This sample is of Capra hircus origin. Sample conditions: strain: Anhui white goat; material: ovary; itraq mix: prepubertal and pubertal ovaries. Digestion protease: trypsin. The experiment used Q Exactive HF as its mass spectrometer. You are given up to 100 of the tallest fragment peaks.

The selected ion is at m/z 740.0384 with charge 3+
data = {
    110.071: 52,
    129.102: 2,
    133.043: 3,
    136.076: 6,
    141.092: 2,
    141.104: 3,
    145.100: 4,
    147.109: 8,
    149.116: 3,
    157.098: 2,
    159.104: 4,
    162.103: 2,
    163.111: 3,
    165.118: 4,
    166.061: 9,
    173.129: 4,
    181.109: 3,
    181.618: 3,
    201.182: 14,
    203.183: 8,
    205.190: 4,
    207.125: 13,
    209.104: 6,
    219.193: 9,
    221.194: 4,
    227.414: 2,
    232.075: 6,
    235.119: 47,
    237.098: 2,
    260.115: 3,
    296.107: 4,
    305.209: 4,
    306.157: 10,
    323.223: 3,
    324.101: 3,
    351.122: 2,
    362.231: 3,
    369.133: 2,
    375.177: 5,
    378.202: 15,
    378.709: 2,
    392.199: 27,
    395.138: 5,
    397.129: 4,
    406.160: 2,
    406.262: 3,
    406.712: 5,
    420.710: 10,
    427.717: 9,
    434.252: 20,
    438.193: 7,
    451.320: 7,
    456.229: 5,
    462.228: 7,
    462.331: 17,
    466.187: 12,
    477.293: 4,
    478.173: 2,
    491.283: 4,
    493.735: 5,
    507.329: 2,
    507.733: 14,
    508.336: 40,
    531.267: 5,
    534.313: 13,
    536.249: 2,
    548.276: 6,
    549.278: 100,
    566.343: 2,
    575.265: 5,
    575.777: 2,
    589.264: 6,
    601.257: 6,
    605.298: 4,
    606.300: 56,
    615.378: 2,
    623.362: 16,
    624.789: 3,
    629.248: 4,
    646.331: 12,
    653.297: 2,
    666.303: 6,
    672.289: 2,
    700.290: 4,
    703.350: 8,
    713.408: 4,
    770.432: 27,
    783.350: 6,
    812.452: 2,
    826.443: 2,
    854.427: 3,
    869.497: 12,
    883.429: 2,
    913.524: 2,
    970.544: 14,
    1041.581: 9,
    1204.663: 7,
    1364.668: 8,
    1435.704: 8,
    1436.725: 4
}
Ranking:
  (itraq8)-EDPHAC(cam)YATVFD(cam)K(itraq8) - 75%
Neutral mass: 2217.093 Da
Explained peaks: 549.28 is b_2; 110.07 is immonium H; 235.12 is int(PH); 392.20 is b_4^2; 770.43 is y_3; 434.25 is b_1; 623.36 is y_2; 507.73 is b_6^2; 970.54 is y_5; 207.13 is int(PH-CO); 466.19 is int(PHAC(cam)); 646.33 is b_3; 869.50 is y_4; 306.16 is int(PHA); 1041.58 is y_6; 427.72 is b_5^2; 1364.67 is y_8; 1435.70 is y_9; 451.32 is y_1; 136.08 is immonium Y; 666.30 is b_9-H2O^2; 232.08 is int(AC(cam)); 209.10 is int(HA); 589.26 is b_7^2; 531.27 is b_2-H2O; 395.14 is int(AC(cam)Y); 305.21 is cleaved tag; 629.25 is int(PHAC(cam)Y); 296.11 is int(C(cam)Y-CO); 854.43 is b_5; 324.10 is int(C(cam)Y); 133.04 is immonium C(cam); 181.11 is int(HA-CO); 406.26 is a_1; 369.13 is int(HAC(cam))